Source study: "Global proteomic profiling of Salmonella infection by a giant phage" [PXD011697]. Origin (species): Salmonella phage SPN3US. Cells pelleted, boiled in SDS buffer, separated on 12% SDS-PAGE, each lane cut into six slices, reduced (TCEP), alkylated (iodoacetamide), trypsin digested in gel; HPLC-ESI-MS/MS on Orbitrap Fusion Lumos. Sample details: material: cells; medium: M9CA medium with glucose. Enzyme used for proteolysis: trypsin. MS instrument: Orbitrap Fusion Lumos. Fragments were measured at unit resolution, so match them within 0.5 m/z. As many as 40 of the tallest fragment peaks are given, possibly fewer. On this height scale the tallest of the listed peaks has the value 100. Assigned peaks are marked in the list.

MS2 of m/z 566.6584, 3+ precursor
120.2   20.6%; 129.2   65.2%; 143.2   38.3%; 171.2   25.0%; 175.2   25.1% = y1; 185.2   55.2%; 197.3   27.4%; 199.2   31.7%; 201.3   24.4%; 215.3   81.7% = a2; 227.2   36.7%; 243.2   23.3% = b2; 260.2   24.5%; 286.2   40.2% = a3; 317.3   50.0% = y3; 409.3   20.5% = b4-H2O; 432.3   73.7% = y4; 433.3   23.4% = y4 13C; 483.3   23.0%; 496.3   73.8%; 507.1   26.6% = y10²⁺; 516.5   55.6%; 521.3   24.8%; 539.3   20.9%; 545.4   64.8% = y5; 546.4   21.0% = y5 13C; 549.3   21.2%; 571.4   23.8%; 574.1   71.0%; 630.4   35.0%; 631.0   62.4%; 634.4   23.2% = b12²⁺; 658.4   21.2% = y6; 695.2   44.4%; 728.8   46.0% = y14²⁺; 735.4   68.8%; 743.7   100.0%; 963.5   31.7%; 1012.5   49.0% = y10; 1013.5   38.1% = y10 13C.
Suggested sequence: EIALMKPGSLLIN[Deamidated]AAR
Est. probability: 90%
Precursor error: -0.7 ppm
Bonds covered: 7 of 15
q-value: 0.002
Measured neutral mass: 1696.953 Da
Order not fixed by the main ion series: E1-I2, A3-K6, P7-L10